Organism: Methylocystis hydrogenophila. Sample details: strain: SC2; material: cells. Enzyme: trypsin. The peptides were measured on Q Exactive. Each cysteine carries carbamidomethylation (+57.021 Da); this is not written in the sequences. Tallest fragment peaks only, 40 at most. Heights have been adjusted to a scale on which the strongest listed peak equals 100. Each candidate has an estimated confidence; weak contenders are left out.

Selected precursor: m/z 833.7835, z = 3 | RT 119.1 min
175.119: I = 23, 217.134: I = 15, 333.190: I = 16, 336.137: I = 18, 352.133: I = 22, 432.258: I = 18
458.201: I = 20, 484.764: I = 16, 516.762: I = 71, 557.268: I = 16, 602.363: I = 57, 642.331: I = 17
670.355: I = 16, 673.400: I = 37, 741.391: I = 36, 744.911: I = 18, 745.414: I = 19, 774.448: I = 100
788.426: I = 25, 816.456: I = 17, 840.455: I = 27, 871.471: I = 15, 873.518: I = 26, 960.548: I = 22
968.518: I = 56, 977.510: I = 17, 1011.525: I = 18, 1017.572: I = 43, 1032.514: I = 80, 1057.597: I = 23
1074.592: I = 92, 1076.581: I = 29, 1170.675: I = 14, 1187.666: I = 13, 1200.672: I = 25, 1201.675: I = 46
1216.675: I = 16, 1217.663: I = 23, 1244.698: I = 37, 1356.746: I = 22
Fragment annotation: y1 +R (175.12), y3 +SA (333.19), y4 +V (432.26), y6 +GI (602.36), y7 +A (673.40), y8 +T (774.45), y9 +V (873.52), y10 +S (960.55), y11 +G (1017.57), y12 +G (1074.59), y13 +L (1187.67), y14 +G (1244.70), y16++ +PF (744.91), b4 (458.20), b5 +V (557.27), b6 +I (670.36), b7 +A (741.39), b8 +V (840.46), b10 +GN (1011.53), y19-NH3++ (871.47), y16++ isotope (745.41)
Interpretation: VGDWVIAVGNPFGLGGSVTAGIVSAR
How sure: 50%
Close rivals: VGDWVLAVGNPFGLGGSVTAGIVSAR (confidence 50%)
Neutral mass: 2498.329 Da